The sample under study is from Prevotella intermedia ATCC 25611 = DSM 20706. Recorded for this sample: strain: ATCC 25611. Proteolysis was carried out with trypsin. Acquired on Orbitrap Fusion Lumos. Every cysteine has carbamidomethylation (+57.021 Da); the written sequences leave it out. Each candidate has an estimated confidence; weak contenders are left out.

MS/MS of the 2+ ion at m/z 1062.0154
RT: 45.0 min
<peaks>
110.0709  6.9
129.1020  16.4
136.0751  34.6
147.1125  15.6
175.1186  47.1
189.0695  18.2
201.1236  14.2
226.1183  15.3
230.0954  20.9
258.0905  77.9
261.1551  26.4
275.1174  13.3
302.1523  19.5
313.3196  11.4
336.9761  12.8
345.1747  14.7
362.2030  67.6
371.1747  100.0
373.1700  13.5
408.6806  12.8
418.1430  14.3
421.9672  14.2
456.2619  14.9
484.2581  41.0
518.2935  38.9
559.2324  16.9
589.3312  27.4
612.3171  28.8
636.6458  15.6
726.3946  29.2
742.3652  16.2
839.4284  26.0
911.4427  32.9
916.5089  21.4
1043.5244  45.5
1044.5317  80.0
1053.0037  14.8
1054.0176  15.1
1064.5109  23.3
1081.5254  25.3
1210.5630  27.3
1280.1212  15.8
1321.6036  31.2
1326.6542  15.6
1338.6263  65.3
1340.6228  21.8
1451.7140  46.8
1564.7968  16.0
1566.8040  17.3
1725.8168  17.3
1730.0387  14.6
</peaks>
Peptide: MGIPCLIQEQNSYAGVTNK (near certain, 99%)
Molecular formula: C90H147N25O30S2
Calculated mass: 2122.0187 Da
Mass error: -1.2 ppm
Cleavages seen: 13 of 18
Taxon: Prevotella intermedia
Measured neutral mass: 2122.016 Da
Ion assignments: y1-H2O at 129.1020, Imm-Y at 136.0751, y1 at 147.1125, b2 at 189.0695, internal VT at 201.1236, internal PC-CO at 230.0954, internal PC at 258.0905, y2 at 261.1551, b3 at 302.1523, y3-NH3 at 345.1747, y3 at 362.2030, internal IPC at 371.1747, internal IPCL at 484.2581, y5 at 518.2935, b5 at 559.2324, y6 at 589.3312, internal PCLIQ at 612.3171, y8 at 839.4284, y16(2+) at 911.4427, precursor-H2O(2+) at 1053.0037, y10-NH3 at 1064.5109, y10 at 1081.5254, y11 at 1210.5630, y12-NH3 at 1321.6036, y12 at 1338.6263, y13 at 1451.7140, y14 at 1564.7968